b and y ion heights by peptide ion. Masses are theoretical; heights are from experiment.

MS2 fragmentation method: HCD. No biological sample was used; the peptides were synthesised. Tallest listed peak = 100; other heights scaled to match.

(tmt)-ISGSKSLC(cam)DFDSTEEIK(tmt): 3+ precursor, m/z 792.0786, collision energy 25
(376.276 100) "y1"
(451.779 4) "b7^2"
(489.360 52) "y2"
(531.794 4) "b8^2"
(589.308 17) "b9^2"
(599.314 6) "y8^2"
(618.402 67) "y3"
(662.842 12) "b10^2"
(702.435 12) "b5"
(720.356 77) "b11^2"
(747.445 60) "y4"
(814.395 12) "b13^2"
(848.493 37) "y5"
(878.917 17) "b14^2"
(902.551 20) "b7"
(935.525 57) "y6"
(943.438 29) "b15^2"
(999.980 12) "b16^2"
(1050.552 39) "y7"
(1177.608 7) "b9"
(1197.620 8) "y8"
(1312.647 13) "y9"
(1324.677 7) "b10"
(1439.704 9) "b11"
(1472.678 13) "y10"

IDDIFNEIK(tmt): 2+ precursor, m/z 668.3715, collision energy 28
(229.118 13) "b2"
(344.145 100) "b3"
(376.276 84) "y1"
(440.260 4) "y5^2"
(457.229 16) "b4"
(489.360 71) "y2"
(604.298 5) "b5"
(618.402 41) "y3"
(718.341 2) "b6"
(732.445 62) "y4"
(847.383 5) "b7"
(879.514 56) "y5"
(992.598 3) "y6"
(1107.625 2) "y7"

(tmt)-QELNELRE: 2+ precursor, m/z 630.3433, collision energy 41
(304.162 11) "y2"
(358.229 41) "b1"
(417.246 75) "y3"
(487.271 95) "b2"
(556.817 11) "b7^2"
(600.355 54) "b3"
(660.331 20) "y5"
(714.398 100) "b4"
(773.415 49) "y6"
(843.441 90) "b5"
(902.458 25) "y7"
(956.525 20) "b6"

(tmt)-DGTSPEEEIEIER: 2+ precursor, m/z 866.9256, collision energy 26
(175.119 100) "y1"
(304.162 10) "y2"
(345.197 85) "b1"
(402.219 16) "b2"
(417.246 53) "y3"
(459.232 4) "y7^2"
(503.266 40) "b3"
(546.288 12) "y4"
(572.280 7) "y9^2"
(590.298 68) "b4"
(659.372 35) "y5"
(687.351 1) "b5"
(788.415 30) "y6"
(816.394 35) "b6"
(917.457 27) "y7"
(945.436 31) "b7"
(1046.500 6) "y8"
(1074.479 52) "b8"
(1143.553 45) "y9"
(1187.563 19) "b9"
(1230.585 21) "y10"
(1316.605 39) "b10"
(1331.633 8) "y11"
(1388.654 47) "y12"
(1429.690 12) "b11"
(1558.732 32) "b12"

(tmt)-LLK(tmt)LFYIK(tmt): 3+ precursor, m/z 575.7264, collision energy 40
(343.254 78) "b1"
(376.276 100) "y1"
(407.302 76) "b3^2"
(456.338 47) "b2"
(463.844 66) "b4^2"
(489.360 63) "y2"
(537.378 80) "b5^2"
(618.910 55) "b6^2"
(635.420 26) "y6^2"
(652.423 80) "y3"
(675.452 19) "b7^2"
(691.962 46) "y7^2"
(799.492 79) "y4"
(813.596 14) "b3"
(912.576 50) "y5"
(926.680 10) "b4"
(1073.749 10) "b5"
(1236.812 10) "b6"

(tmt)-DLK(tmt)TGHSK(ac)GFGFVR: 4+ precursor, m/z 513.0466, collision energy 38
(175.119 30) "y1"
(274.187 5) "y2"
(345.197 11) "b1"
(370.894 12) "b6^3"
(399.905 9) "b7^3"
(408.273 8) "b3^2"
(421.256 7) "y3"
(426.740 5) "y7^2"
(456.606 9) "b8^3"
(458.281 3) "b2"
(458.797 10) "b4^2"
(470.256 2) "y8^2"
(475.614 21) "b9^3"
(478.277 41) "y4"
(487.308 100) "b5^2"
(524.636 5) "b10^3"
(538.785 2) "y9^2"
(543.644 10) "b11^3"
(555.837 49) "b6^2"
(568.996 3) "y13^3"
(599.353 28) "b7^2"
(625.346 27) "y5"
(625.689 4) "b13^3"
(682.367 94) "y6"
(712.917 7) "b9^2"
(786.451 1) "b10^2"
(814.962 3) "b11^2"
(852.473 17) "y7"
(939.505 18) "y8"
(973.608 2) "b5"

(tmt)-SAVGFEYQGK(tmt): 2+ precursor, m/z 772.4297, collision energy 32
(317.202 56) "b1"
(376.276 29) "y1"
(388.239 100) "b2"
(433.297 77) "y2"
(487.308 91) "b3"
(544.329 54) "b4"
(561.356 44) "y3"
(691.398 35) "b5"
(724.419 68) "y4"
(820.440 68) "b6"
(853.462 38) "y5"
(983.504 29) "b7"
(1000.530 30) "y6"
(1057.552 89) "y7"
(1111.562 28) "b8"
(1156.620 33) "y8"
(1168.584 10) "b9"
(1227.657 26) "y9"

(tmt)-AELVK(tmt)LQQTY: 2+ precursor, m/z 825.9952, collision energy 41
(182.081 7) "y1"
(283.129 5) "y2"
(301.207 32) "b1"
(430.250 100) "b2"
(500.334 56) "b5^2"
(543.334 91) "b3"
(556.876 24) "b6^2"
(620.905 31) "b7^2"
(642.402 64) "b4"
(684.934 12) "b8^2"
(735.458 2) "b9^2"
(999.660 7) "b5"
(1009.588 8) "y6"
(1108.656 3) "y7"
(1112.744 2) "b6"
(1221.740 2) "y8"
(1240.803 1) "b7"
(1350.783 1) "y9"

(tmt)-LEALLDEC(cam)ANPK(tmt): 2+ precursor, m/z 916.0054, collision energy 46
(343.254 45) "b1"
(376.276 26) "y1"
(472.297 100) "b2"
(473.328 64) "y2"
(543.334 72) "b3"
(587.371 3) "y3"
(656.418 38) "b4"
(658.409 3) "y4"
(769.502 11) "b5"
(818.439 1) "y5"
(884.529 23) "b6"
(947.482 1) "y6"
(1013.572 5) "b7"
(1173.602 2) "b8"